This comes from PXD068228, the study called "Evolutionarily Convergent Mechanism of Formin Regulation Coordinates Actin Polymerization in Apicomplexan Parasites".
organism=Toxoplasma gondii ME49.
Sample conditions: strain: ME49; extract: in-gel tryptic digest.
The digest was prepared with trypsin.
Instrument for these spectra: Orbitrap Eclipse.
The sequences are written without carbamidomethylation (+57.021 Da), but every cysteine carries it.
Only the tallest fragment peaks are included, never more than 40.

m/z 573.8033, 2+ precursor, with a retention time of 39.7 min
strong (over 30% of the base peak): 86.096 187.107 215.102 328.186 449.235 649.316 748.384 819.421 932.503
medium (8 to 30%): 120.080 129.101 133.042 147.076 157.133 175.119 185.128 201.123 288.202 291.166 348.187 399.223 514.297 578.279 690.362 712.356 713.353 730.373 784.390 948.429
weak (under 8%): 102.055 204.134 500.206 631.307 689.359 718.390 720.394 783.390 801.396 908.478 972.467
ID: DVIAVAETGSGK, 99%
Monoisotopic mass: 1145.5928 Da
From protein: RNA helicase (TGME49_221660, S8GJH3)
Neutral mass: 1145.592 Da
What each peak is: 86.096 = immonium L/I; 102.055 = immonium E; 129.101 = y1-H2O; 157.133 = int(IA-CO); 185.128 = int(IA); 187.107 = a2; 204.134 = y2; 215.102 = b2; 291.166 = y3; 328.186 = b3; 348.187 = y4; 399.223 = b4; 449.235 = y5; 578.279 = y6; 631.307 = y7-H2O; 649.316 = y7; 730.373 = y8-H2O; 748.384 = y8; 819.421 = y9; 932.503 = y10